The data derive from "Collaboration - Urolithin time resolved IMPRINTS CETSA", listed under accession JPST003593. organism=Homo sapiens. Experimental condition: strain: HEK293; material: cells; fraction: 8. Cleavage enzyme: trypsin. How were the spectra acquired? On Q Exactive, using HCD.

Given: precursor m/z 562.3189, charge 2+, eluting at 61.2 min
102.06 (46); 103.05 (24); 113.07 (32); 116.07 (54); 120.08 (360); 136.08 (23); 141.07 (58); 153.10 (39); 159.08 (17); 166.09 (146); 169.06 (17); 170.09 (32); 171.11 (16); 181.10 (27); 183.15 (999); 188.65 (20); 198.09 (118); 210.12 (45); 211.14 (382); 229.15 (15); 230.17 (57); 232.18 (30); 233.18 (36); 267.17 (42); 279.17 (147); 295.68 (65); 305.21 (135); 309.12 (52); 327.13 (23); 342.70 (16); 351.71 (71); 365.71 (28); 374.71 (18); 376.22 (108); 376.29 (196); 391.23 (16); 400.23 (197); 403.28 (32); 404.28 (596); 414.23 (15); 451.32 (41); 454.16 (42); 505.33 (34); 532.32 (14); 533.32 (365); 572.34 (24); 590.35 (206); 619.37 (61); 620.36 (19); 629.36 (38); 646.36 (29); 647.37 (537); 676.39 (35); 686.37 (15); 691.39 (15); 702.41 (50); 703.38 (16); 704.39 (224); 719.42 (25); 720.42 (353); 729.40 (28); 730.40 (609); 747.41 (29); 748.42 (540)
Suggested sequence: (+304.21)-VEGGTPLF
Assignment confidence: almost certain, 99%
Mods: a TMTpro tag on the N-terminus
Chemical formula: C46[13C]7H83N9[15N]2O15
Calculated monoisotopic mass: 1122.6246 Da
Precursor mass error: -1.2 ppm
Intensity explained: 77%
Protein match: Dihydrolipoyllysine-residue succinyltransferase component of 2-oxoglutarate dehydrogenase complex, mitochondrial (DLST, P36957)
Taxon: Homo sapiens
Peaks accounted for:
| m/z | ion |
|---|---|
| 102.06 | imm E |
| 120.08 | imm F |
| 141.07 | GT-H2O internal |
| 159.08 | GT internal |
| 166.09 | y1 |
| 183.15 | PL-CO internal |
| 211.14 | PL internal |
| 279.17 | y2 |
| 305.21 | intact tag |
| 376.22 | y3 |
| 376.29 | a1 |
| 404.28 | b1 |
| 505.33 | a2 |
| 533.32 | b2 |
| 572.34 | b3-H2O |
| 590.35 | b3 |
| 619.37 | a4 |
| 629.36 | b4-H2O |
| 647.37 | b4 |
| 720.42 | a5 |
| 730.40 | b5-H2O |
| 748.42 | b5 |